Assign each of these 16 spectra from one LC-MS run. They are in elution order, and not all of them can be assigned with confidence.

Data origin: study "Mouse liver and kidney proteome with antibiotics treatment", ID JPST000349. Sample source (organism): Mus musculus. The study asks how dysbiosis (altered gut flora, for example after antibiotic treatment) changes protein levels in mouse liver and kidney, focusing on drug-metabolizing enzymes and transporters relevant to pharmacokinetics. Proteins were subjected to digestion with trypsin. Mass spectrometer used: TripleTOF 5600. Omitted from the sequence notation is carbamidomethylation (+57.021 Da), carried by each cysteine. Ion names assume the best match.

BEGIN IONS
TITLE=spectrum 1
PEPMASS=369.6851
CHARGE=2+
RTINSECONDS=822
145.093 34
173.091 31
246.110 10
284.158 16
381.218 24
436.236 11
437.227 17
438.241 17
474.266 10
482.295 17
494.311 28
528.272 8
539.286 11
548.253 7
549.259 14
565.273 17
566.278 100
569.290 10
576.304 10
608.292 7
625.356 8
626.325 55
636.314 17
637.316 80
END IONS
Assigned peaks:
* 173.091 = b2
* 246.110 = SAS internal
* 549.259 = y6-NH3
* 566.278 = y6
* 637.316 = y7
Match: TASASSSK - 0.85; alternatively other - 0.15
Mods: none | Molecular formula: C28H51N9O14 | Cleavages seen: 2 of 7 | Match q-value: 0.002

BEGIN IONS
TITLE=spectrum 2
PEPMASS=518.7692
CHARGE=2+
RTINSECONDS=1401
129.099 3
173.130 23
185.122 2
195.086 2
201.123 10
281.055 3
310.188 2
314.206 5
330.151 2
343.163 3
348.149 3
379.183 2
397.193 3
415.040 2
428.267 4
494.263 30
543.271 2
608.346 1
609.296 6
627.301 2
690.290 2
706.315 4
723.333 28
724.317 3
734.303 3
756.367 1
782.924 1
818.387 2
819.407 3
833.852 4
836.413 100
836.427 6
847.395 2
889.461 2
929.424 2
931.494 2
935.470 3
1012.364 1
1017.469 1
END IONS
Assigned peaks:
* 173.130 = a2
* 201.123 = b2
* 314.206 = b3
* 343.163 = IND internal
* 494.263 = y4
* 543.271 = b5
* 609.296 = y5
* 706.315 = y6-NH3
* 723.333 = y6
* 836.413 = y7
* 935.470 = y8
Match: TVINDPSYK - 0.99
Mods: none | Molecular formula: C46H73N11O16 | Cleavages seen: 5 of 8 | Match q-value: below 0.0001

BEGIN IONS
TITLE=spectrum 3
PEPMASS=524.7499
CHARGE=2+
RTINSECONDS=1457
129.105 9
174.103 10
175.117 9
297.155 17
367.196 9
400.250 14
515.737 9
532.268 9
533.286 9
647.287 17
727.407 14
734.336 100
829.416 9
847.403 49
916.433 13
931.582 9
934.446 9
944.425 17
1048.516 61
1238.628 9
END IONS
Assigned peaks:
* 175.117 = y1
* 297.155 = b3-H2O
* 515.737 = prec-H2O++
* 532.268 = y4
* 647.287 = y5
* 734.336 = y6
* 829.416 = y7-H2O
* 847.403 = y7
* 916.433 = y8-H2O
* 934.446 = y8
Match: NSLSDEDLR - 0.99
Mods: none | Molecular formula: C41H69N13O19 | Cleavages seen: 6 of 8 | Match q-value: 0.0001

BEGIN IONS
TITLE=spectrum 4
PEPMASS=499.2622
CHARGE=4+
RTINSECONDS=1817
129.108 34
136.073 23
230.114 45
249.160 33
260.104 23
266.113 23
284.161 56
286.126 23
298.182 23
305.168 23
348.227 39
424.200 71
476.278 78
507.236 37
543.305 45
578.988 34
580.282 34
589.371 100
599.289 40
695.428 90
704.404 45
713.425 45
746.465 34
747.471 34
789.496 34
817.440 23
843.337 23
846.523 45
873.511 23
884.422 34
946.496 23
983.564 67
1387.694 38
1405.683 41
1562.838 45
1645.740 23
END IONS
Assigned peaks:
* 230.114 = TAG internal
* 260.104 = b2
* 476.278 = y4
* 578.988 = y17+++
* 589.371 = y5
* 789.496 = y7
* 817.440 = y16++
* 983.564 = y9
* 1405.683 = b14
* 1562.838 = y15
Match: MQTAGVTGHQHGSILSTLR - 0.90
Mods: none | Molecular formula: C83H140N28O27S | Cleavages seen: 7 of 18 | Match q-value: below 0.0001

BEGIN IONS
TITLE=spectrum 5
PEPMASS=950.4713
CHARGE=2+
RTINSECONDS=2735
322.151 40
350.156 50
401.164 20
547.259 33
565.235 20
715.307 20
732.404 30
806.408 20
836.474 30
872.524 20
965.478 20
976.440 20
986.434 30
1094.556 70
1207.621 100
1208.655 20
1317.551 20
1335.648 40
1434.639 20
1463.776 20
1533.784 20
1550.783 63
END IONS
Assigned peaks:
* 322.151 = a2
* 350.156 = b2
* 565.235 = b4
* 732.404 = y7-NH3
* 836.474 = y8
* 1094.556 = y10
* 1207.621 = y11
* 1434.639 = b12-H2O
* 1463.776 = y13
* 1533.784 = y14-NH3
* 1550.783 = y14
Match: YWSQQIEESTTVVTTK - 0.90
Mods: none | Molecular formula: C84H130N20O30 | Cleavages seen: 6 of 15 | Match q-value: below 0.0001

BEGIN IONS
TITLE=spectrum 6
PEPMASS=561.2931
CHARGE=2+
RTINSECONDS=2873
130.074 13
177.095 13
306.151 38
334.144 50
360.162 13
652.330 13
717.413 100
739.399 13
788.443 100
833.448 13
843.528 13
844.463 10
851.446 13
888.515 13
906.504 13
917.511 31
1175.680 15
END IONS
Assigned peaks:
* 306.151 = a3
* 334.144 = b3
* 717.413 = y6
* 788.443 = y7
Match: TTMATRTSPR - 0.55; alternatively other - 0.45

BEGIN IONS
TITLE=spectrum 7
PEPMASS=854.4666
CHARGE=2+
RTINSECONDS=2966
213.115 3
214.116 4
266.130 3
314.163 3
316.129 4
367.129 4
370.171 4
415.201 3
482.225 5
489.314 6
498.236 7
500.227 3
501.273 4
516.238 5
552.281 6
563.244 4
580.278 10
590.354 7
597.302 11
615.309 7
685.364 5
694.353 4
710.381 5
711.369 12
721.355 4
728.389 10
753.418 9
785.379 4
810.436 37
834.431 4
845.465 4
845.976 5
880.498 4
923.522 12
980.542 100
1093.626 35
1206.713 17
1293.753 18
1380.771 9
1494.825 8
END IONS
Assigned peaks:
* 214.116 = b2
* 415.201 = b4
* 590.354 = y5
* 597.302 = b6-H2O
* 615.309 = b6
* 710.381 = b7-H2O
* 711.369 = b7-NH3
* 728.389 = b7
* 753.418 = y6
* 810.436 = y7
* 845.465 = prec-H2O++
* 880.498 = b9-H2O
* 923.522 = y8
* 980.542 = y9
* 1093.626 = y10
* 1206.713 = y11
* 1293.753 = y12
* 1380.771 = y13
* 1494.825 = y14
Match: VNNSSLIGLGYTQTLK - 0.90
Mods: none | Molecular formula: C75H126N20O25 | Cleavages seen: 10 of 15

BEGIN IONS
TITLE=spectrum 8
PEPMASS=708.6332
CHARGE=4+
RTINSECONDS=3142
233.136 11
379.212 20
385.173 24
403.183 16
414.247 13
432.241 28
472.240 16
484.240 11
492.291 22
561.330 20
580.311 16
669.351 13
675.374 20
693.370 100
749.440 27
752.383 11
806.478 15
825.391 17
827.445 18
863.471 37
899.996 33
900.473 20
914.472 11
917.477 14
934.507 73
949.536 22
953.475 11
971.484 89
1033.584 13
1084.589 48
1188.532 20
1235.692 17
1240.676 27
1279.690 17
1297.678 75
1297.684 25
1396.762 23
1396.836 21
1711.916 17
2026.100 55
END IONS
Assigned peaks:
* 379.212 = b4
* 403.183 = SDVT internal
* 432.241 = b9++
* 492.291 = b5
* 693.370 = b7
* 827.445 = y8
* 863.471 = b9
* 914.472 = y9
* 917.477 = b10-NH3
* 934.507 = b10
* 953.475 = y10-H2O
* 971.484 = y10
* 1033.584 = b11
* 1084.589 = y11
* 1240.676 = y13
* 1279.690 = y14-H2O
* 1297.684 = y14
* 1396.762 = y15
* 1711.916 = y18
Match: HGLALSNLGAVSDVTVGGVIGSGTHNTGIK - 0.90
Mods: none | Molecular formula: C121H203N37O41 | Cleavages seen: 14 of 29 | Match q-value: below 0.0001

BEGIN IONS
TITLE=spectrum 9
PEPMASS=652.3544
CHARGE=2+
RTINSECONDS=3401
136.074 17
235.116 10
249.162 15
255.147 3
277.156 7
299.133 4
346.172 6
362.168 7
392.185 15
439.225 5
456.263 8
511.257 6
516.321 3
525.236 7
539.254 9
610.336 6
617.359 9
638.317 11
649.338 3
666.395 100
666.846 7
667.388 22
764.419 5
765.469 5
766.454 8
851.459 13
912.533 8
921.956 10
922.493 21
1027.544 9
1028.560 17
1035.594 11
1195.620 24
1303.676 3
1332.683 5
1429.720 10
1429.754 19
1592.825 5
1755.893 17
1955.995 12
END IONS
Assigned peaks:
* 136.074 = Imm-Y
* 249.162 = a2
* 255.147 = y2-NH3
* 277.156 = b2
* 392.185 = b3
* 439.225 = y4-NH3
* 456.263 = y4
* 511.257 = a4
* 539.254 = b4
* 638.317 = b5
* 666.395 = y6
* 765.469 = y7
* 912.533 = y8
* 1027.544 = y9
Match: YIDFVPIPSPR - 0.99
Mods: none | Molecular formula: C63H94N14O16 | Cleavages seen: 5 of 10 | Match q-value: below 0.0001

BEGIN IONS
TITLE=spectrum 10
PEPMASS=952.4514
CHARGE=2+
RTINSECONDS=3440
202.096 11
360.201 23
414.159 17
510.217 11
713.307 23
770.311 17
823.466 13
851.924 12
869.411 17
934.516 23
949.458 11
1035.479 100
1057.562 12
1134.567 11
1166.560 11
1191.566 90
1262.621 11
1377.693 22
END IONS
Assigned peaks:
* 360.201 = y3
* 414.159 = b4
* 510.217 = b5-NH3
* 851.924 = y15++
* 869.411 = b8
* 1035.479 = y9
* 1134.567 = y10
* 1191.566 = y11
Match: SNPDLWGVSLCTVDGQR - 0.90
Mods: only the fixed ones | Molecular formula: C80H126N24O28S | Cleavages seen: 6 of 16 | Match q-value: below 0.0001

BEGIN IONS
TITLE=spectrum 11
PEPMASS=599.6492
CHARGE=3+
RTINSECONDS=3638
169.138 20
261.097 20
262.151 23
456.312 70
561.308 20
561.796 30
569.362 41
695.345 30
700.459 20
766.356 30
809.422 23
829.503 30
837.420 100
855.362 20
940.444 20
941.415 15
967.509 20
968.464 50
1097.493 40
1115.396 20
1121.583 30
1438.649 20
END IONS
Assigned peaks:
* 456.312 = y4
* 695.345 = b6
* 700.459 = y6
* 809.422 = a8
* 829.503 = y7
* 837.420 = b8
* 968.464 = b9
* 1097.493 = b10
* 1438.649 = b13
Match: ISDHLEAAMEMIPVLK - 0.90
Mods: none | Molecular formula: C79H133N19O24S2 | Cleavages seen: 6 of 15 | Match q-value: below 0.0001

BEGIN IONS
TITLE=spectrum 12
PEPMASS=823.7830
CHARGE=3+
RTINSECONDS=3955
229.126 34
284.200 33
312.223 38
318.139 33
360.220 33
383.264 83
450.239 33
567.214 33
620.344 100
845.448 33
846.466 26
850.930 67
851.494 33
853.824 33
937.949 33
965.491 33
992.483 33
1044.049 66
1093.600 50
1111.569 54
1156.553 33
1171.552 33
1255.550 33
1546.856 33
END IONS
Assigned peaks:
* 284.200 = b3
* 360.220 = y4
* 383.264 = b4
* 620.344 = y6
* 850.930 = y16++
* 937.949 = y18++
* 1044.049 = y20++
* 1111.569 = y10
Match: GLIVIVSSPGGLQHMFNVPYGVGK - 0.90
Mods: none | Molecular formula: C114H181N29O30S | Cleavages seen: 7 of 23 | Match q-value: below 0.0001

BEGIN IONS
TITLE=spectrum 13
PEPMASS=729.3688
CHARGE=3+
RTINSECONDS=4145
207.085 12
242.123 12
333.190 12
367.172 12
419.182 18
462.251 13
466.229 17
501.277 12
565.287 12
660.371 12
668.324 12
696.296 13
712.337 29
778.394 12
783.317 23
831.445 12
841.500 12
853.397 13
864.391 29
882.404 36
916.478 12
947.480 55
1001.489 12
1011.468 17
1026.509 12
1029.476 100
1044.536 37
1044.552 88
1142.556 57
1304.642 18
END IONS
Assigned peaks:
* 333.190 = y2
* 660.371 = y5
* 864.391 = b8-H2O
* 882.404 = b8
* 947.480 = y8
* 1011.468 = b9-H2O
* 1026.509 = y9-H2O
* 1029.476 = b9
* 1044.536 = y9
* 1142.556 = b10
Match: DGLWSHSVFLPADTVVEWK - 0.90
Mods: none | Molecular formula: C103H148N24O29 | Cleavages seen: 6 of 18 | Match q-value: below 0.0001

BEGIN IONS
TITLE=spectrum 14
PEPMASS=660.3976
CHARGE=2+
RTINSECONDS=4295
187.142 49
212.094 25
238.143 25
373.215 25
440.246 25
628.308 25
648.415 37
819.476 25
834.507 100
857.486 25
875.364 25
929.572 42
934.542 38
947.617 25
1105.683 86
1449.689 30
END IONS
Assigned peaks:
* 373.215 = b4
* 648.415 = y6
* 819.476 = b8
* 947.617 = y9
* 1105.683 = y11
Match: TISALSVFLGLAK - 0.90
Mods: none | Molecular formula: C62H106N14O17 | Cleavages seen: 4 of 12 | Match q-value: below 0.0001

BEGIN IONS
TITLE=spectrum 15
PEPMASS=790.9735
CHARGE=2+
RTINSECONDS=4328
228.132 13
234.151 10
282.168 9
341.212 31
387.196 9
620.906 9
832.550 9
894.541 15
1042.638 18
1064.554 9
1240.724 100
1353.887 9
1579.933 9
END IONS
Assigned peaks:
* 228.132 = b2
* 341.212 = b3
* 1042.638 = y9
* 1240.724 = y11
Match: NLLPTPIVSWLISK - 0.60; alternatively other - 0.40

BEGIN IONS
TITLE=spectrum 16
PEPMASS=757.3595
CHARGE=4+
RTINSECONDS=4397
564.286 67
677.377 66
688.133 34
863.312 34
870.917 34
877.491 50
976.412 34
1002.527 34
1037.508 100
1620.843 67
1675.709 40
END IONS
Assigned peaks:
* 564.286 = y4
* 677.377 = y5
* 877.491 = y7
* 1037.508 = y8
Match: GSPCDPTFILSCAPCNVICSIIFQNR - 0.60; alternatively other - 0.40